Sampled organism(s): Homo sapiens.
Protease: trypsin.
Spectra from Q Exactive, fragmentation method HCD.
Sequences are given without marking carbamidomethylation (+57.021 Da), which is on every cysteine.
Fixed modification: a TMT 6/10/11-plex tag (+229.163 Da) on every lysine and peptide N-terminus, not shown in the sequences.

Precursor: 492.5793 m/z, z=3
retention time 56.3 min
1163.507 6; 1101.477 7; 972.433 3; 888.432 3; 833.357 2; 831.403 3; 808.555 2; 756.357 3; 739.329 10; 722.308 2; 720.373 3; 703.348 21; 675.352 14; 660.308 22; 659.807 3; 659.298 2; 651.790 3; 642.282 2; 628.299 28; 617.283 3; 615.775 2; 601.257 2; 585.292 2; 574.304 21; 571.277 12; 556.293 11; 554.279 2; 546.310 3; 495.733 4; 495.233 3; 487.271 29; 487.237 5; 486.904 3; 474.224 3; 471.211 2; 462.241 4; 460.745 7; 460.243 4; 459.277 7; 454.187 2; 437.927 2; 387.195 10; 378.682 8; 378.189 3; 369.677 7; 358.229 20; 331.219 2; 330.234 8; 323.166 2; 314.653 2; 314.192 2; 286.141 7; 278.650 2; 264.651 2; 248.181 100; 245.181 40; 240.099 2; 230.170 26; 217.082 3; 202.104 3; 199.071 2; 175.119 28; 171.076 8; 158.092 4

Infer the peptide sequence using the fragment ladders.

The precursor appears at m/z 492.5793 with charge 3+; its neutral mass is 1474.716 Da.

b-ion ladder, read starting at the N-terminus, from a single proton (1.007):
b1 358.229: +357.222 = Q with the terminal +229.16
b2 487.271: +129.042 = E
b3 574.304: +87.033 = S
b4 703.348: +129.044 = E
b5 831.403: +128.055 = Q
b6 888.432: +57.029 = G
MH+ - H2O - last b ion: 569.28 = an unassigned stretch

That gives QESEQG[569.28]; these steps do not settle the rest.

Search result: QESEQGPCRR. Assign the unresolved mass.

PC[Carbamidomethyl]RR accounts for the 569.28 gap (calc. 569.286).
The peptide's calculated mass is 1474.715 Da.

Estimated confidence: 99%
Interpreted peaks: 175.119 is y1, 331.219 is y2, 323.166 is y5 2+, 387.195 is y6 2+, 495.233 is y8 2+, 358.229 is b1, 487.271 is b2, 574.304 is b3, 703.348 is b4, 831.403 is b5, 888.432 is b6, 158.092 is y1-NH3, 314.192 is y2-NH3, 474.224 is y3-NH3, 571.277 is y4-NH3, 286.141 is y4-NH3 2+, 628.299 is y5-NH3, 314.653 is y5-NH3 2+, 756.357 is y6-NH3, 378.682 is y6-NH3 2+, 972.433 is y8-NH3, 1101.477 is y9-NH3, 556.293 is b3-H2O, 330.234 is a1, 459.277 is a2, 546.310 is a3, 675.352 is a4, 486.904 is p-NH3 3+, 199.071 is int(ES-H2O), 217.082 is int(ES), 471.211 is int(GPCR), 230.170 is whole tag, 495.733 is y8 2+ 13C